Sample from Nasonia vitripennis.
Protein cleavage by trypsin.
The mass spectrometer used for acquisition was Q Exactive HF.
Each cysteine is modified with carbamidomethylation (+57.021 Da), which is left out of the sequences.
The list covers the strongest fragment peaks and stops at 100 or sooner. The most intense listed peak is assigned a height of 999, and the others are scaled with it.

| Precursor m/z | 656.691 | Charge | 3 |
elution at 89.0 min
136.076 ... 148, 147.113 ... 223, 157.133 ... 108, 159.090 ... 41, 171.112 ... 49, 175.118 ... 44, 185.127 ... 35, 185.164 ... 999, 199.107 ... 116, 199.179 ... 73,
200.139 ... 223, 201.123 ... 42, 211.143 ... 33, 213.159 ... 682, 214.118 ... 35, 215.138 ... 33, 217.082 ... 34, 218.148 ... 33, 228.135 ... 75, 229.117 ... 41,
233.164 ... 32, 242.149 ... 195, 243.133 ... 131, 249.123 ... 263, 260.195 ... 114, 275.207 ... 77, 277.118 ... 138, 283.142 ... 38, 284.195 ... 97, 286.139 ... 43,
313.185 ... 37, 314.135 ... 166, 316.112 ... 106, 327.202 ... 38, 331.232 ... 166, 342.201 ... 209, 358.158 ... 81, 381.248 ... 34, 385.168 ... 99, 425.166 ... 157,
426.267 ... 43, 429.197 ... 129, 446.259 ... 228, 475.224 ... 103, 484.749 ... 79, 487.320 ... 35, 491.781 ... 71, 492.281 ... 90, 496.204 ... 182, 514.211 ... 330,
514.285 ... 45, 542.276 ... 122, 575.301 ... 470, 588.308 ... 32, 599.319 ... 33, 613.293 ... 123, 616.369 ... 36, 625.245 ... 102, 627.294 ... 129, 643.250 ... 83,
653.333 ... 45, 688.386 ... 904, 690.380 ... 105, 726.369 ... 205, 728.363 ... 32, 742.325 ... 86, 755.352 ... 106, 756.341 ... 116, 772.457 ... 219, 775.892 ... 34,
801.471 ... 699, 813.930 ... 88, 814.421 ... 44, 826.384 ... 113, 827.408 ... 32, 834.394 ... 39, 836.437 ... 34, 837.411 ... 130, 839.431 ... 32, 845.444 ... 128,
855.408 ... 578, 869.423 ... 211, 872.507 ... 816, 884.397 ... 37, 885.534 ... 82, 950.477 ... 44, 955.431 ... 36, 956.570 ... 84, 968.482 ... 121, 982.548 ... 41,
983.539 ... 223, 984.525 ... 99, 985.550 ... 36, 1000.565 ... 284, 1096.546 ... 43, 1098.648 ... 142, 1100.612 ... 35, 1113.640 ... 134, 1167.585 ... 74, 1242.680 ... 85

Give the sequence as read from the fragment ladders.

In neutral form, the 3+ precursor at m/z 656.691 has a mass of 1967.051 Da.

y ladder from the C-terminus, baseline water + proton = 19.018:
y1 147.113: +128.095 = K
y2 260.195: +113.082 = L/I
y3 331.232: +71.037 = A
y4 446.259: +115.027 = D
y5 575.301: +129.042 = E
y6 688.386: +113.085 = L/I
y7 801.471: +113.085 = L/I
y8 872.507: +71.036 = A
y9 1000.565: +128.058 = Q
y10 1113.640: +113.075 = L/I
y11 1242.680: +129.040 = E
Gap between the last y ion and the whole peptide (MH+): 725.38 = an unread stretch

Starting from a proton (1.007), the b series reads from the N-terminus:
b2 213.159: +212.152 = a mass that would fit L/I + V
b3 342.201: +129.042 = E
b? 726.369: +384.168 = an unread stretch
b? 855.408: +129.039 = E
b? 968.482: +113.074 = L/I
b? 1096.546: +128.064 = Q
b? 1167.585: +71.039 = A

Together the steps give <212.152>E<384.168>ELQALLEDALK, with each open stretch written as its mass. Each L may be isoleucine.

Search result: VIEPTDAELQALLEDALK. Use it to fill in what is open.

VI weighs 212.152, for the gap of 212.152.
PTDA weighs 384.164, for the gap of 384.168.
The whole peptide comes to 1967.046 Da, against 1967.051 measured.

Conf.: 0.99
Labelled peaks: 185.164 (a2); 688.386 (y6); 872.507 (y8); 801.471 (y7); 213.159 (b2); 855.408 (b8); 575.301 (y5); 514.211 (internal-PTDAE); 1000.565 (y9); 446.259 (y4); 147.113 (y1); 983.539 (y9-NH3); 342.201 (b3); 726.369 (b7); 242.149 (internal-LQ); 314.135 (internal-PTD); 331.232 (y3); 1113.640 (y10); 243.133 (internal-IE); 429.197 (internal-DAEL); 627.294 (internal-PTDAEL); 968.482 (b9); 199.107 (internal-PT); 260.195 (y2); 157.133 (internal-AL-CO); 316.112 (internal-DAE); 984.525 (precursor 2+); 385.168 (internal-PTDA); 813.930 (y15 2+); 1242.680 (y11); 358.158 (internal-LED); 1167.585 (b11); 491.781 (y9-H2O 2+); 171.112 (internal-PT-CO); 950.477 (b9-H2O); 426.267 (internal-LQAL); 1096.546 (b10); 982.548 (y9-H2O); 313.185 (internal-LQA); 185.127 (internal-AL); 217.082 (internal-TD); 215.138 (internal-IE-CO); 827.408 (a8)